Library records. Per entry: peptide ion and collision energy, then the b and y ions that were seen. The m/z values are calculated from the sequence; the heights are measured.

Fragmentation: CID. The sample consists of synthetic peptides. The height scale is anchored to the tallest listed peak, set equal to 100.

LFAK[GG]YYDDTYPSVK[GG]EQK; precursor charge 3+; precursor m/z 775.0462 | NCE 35
261.160	5	b_2
275.171	2	y_2
332.197	3	b_3
404.214	2	y_3
465.256	71	y_7++
546.788	10	y_8++
574.335	8	b_4
597.312	2	y_9++
616.285	7	b_9++
646.352	12	y_4
654.825	3	y_10++
697.817	9	b_10++
712.339	3	y_11++
737.398	25	b_5
745.420	6	y_5
746.343	4	b_11++
793.870	4	y_12++
832.452	11	y_6
875.402	20	y_13++
900.461	7	b_6
929.505	100	y_7
960.462	2	b_14++
996.471	7	y_14++
1015.488	5	b_7
1024.984	6	b_15++
1031.990	24	y_15++
1089.013	4	b_16++
1092.568	5	y_8
1105.524	5	y_16++
1130.515	4	b_8
1193.616	1	y_9
1231.563	11	b_9
1394.626	19	b_10

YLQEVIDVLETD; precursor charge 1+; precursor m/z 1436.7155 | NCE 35
534.256	2	b_4
633.324	13	b_5
746.408	19	b_6
804.399	5	y_7
861.435	18	b_7
903.467	2	y_8
960.504	100	b_8
1032.510	2	y_9
1073.588	86	b_9
1160.568	4	y_10
1202.630	67	b_10
1303.678	74	b_11

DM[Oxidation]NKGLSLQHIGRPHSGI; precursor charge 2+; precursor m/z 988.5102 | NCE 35
510.267	16	y_5
666.368	5	y_6
723.390	47	y_7
736.410	11	y_14++
800.458	16	y_15++
836.474	16	y_8
850.936	11	b_15++
857.479	21	y_16++
922.963	16	b_17++
930.997	100	y_17++
973.533	21	y_9
1101.591	11	y_10
1214.675	5	y_11
1253.631	11	b_11
1301.707	16	y_12
1466.753	16	b_13
1471.813	16	y_14

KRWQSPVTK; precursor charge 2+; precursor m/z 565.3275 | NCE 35
248.160	42	y_2
266.160	2	y_5++
285.203	11	b_2
343.690	2	b_5++
347.229	3	y_3
392.217	3	b_6++
441.751	27	b_7++
444.282	35	y_4
471.283	8	b_3
492.275	56	b_8++
501.280	88	y_8++
531.314	18	y_5
599.341	27	b_4
659.372	5	y_6
686.373	27	b_5
783.426	3	b_6
845.452	21	y_7
882.494	100	b_7
983.542	20	b_8
1001.553	20	y_8